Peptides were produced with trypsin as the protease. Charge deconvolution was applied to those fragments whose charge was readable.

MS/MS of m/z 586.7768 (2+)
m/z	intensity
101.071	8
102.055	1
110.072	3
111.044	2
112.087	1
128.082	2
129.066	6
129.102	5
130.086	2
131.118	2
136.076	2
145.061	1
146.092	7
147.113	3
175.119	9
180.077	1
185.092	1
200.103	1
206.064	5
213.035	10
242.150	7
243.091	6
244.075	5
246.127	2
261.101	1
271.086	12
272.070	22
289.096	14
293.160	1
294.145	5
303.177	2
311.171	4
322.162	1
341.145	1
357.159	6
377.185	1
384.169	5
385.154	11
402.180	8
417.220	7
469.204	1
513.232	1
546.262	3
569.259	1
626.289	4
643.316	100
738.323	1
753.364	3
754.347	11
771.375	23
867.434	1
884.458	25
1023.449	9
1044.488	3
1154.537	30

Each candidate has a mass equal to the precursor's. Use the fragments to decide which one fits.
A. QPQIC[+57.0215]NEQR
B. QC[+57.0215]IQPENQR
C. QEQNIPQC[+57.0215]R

B (QC[+57.0215]IQPENQR).

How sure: 99%
Fragment annotation: 101.071 = a1, 102.055 = Imm-E, 112.087 = Imm-R-NH3, 175.119 = y1, 242.150 = internal-IQ, 261.101 = a2, 271.086 = b2-H2O, 272.070 = b2-NH3, 289.096 = b2, 303.177 = y2, 322.162 = y5 2+, 341.145 = internal-PEN, 377.185 = y6-H2O 2+, 384.169 = b3-H2O, 385.154 = b3-NH3, 402.180 = b3, 417.220 = y3, 469.204 = internal-QPEN, 546.262 = y4, 626.289 = y5-NH3, 643.316 = y5, 738.323 = b6-H2O, 753.364 = y6-H2O, 754.347 = y6-NH3, 771.375 = y6, 867.434 = y7-NH3, 884.458 = y7, 1044.488 = y8